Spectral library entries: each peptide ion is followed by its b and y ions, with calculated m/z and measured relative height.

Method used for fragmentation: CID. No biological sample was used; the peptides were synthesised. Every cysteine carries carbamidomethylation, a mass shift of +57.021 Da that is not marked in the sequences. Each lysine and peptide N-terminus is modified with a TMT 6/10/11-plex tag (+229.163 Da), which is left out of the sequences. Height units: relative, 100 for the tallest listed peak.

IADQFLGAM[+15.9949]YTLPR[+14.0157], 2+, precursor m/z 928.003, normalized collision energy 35
286.19	4	y2
343.25	13	b1
399.27	3	y3
414.29	10	b2
500.32	3	y4
529.32	100	b3
657.38	17	b4
663.38	7	y5
721.36	1	y12++
756.88	1	y13++
804.45	27	b5
810.42	6	y6
881.45	5	y7
917.53	19	b6
938.48	10	y8
974.55	10	b7
1045.59	20	b8
1051.56	12	y9
1192.62	5	b9
1198.63	8	y10
1326.69	45	y11
1355.69	3	b10
1441.71	8	y12
1456.73	4	b11
1512.75	14	y13
1569.82	11	b12
1666.87	1	b13

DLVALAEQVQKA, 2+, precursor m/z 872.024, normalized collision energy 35
345.20	44	b1
447.31	19	y2
458.28	54	b2
557.35	80	b3
558.33	15	y8++
575.37	31	y3
628.39	93	b4
674.44	29	y4
741.47	78	b5
802.50	34	y5
812.51	48	b6
827.50	85	b11++
931.54	57	y6
941.55	40	b7
1002.58	100	y7
1069.61	36	b8
1115.66	61	y8
1168.68	34	b9
1186.70	97	y9
1285.77	32	y10
1296.74	18	b10
1398.85	20	y11

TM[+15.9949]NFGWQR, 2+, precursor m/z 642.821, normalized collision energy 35
303.18	33	y2
331.22	45	b1
478.25	24	b2
489.26	12	y3
546.28	36	y4
592.30	30	b3
693.35	39	y5
739.36	55	b4
796.39	100	b5
807.39	30	y6
954.43	45	y7
982.47	73	b6
1110.52	73	b7

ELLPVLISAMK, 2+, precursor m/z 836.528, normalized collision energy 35
359.21	19	b1
376.28	8	y1
472.30	42	b2
507.32	8	y2
578.35	7	y3
585.38	70	b3
665.39	22	y4
682.43	3	b4
778.47	14	y5
781.50	10	b5
891.55	9	y6
894.59	11	b6
990.62	2	y7
1007.67	11	b7
1087.67	100	y8
1094.70	4	b8
1165.74	2	b9
1200.76	13	y9
1296.78	3	b10
1313.84	7	y10